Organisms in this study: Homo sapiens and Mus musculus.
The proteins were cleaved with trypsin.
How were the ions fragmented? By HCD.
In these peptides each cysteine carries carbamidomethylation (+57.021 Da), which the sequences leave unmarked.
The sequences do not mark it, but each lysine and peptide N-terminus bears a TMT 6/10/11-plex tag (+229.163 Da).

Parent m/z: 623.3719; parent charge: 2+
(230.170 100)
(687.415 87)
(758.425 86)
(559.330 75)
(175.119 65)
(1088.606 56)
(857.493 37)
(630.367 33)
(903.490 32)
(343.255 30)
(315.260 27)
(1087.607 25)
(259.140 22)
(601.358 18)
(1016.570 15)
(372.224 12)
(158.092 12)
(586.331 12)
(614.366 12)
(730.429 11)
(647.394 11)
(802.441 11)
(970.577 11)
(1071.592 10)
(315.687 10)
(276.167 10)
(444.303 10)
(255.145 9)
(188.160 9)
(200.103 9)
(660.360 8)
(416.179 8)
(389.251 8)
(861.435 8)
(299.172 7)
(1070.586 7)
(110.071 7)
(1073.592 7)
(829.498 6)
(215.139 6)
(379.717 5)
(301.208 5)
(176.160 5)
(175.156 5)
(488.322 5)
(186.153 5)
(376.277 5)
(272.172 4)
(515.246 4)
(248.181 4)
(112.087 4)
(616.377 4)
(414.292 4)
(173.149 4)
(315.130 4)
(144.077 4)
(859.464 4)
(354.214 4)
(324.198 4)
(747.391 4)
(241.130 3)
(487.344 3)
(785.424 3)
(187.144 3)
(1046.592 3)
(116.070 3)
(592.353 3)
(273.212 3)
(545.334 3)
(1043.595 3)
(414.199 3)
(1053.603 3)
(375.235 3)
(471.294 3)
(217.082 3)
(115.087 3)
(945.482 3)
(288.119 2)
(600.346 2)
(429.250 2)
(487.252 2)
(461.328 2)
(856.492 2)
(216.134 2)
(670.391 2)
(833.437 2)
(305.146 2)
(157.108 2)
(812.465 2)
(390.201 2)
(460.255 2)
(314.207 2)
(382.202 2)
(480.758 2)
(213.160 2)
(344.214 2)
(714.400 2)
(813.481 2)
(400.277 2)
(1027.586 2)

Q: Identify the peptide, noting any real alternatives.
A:
1) LTDAQVLTR - 0.99

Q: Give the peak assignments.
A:
112.087 imm. R-NH3
157.108 y1-H2O
158.092 y1-NH3
175.119 y1
187.144 int LT-CO
200.103 int AQ
213.160 int VL
215.139 int LT
217.082 int TD
230.170 whole tag
259.140 y2-NH3
276.167 y2
288.119 int TDA
299.172 int AQV
314.207 int VLT
315.130 int DAQ
315.260 a1
343.255 b1
344.214 y6++
372.224 y3-NH3
389.251 y3
414.199 int DAQV
416.179 int TDAQ
444.303 b2
471.294 y4-NH3
488.322 y4
559.330 b3
614.366 precursor-H2O++
616.377 y5
630.367 b4
670.391 y6-NH3
687.415 y6
730.429 a5
758.425 b5
802.441 y7
829.498 a6
857.493 b6
903.490 y8
970.577 b7